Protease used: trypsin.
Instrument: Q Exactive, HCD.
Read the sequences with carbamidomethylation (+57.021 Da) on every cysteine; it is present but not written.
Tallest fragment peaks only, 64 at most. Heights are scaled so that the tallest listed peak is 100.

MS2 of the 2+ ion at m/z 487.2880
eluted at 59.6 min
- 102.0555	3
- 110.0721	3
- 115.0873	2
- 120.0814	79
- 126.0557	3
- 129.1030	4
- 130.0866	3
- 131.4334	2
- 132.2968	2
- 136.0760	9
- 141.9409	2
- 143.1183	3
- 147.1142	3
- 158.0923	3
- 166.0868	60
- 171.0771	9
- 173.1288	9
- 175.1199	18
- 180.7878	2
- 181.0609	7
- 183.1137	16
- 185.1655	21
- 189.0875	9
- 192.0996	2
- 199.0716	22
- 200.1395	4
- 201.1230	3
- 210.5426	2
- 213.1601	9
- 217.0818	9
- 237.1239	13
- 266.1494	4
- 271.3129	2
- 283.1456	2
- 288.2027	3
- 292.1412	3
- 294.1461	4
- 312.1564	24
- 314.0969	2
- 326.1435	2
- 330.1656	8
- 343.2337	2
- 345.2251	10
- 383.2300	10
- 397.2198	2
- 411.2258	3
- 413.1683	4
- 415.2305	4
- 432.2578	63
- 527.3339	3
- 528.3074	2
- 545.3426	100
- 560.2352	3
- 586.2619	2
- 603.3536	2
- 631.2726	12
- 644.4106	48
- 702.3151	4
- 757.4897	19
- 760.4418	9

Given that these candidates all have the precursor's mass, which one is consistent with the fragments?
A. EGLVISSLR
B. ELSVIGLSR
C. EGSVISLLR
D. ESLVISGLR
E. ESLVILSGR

ESLVISGLR, option D. The matched b and y ions number 2 for A, 5 for B, 2 for C, 9 for D and 7 for E.

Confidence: 0.99
Annotated peaks:
- a1, 102.0555
- y1-NH3, 158.0923
- int. SL-CO, 173.1288
- y1, 175.1199
- int. SL-H2O, 183.1137
- int. LV-CO, 185.1655
- a2, 189.0875
- b2-H2O, 199.0716
- int. SL, 201.1230
- int. LV, 213.1601
- b2, 217.0818
- y2, 288.2027
- b3-H2O, 312.1564
- b3, 330.1656
- y3, 345.2251
- b4-H2O, 411.2258
- y4-NH3, 415.2305
- y4, 432.2578
- y5-H2O, 527.3339
- y5-NH3, 528.3074
- y5, 545.3426
- y6, 644.4106
- y7, 757.4897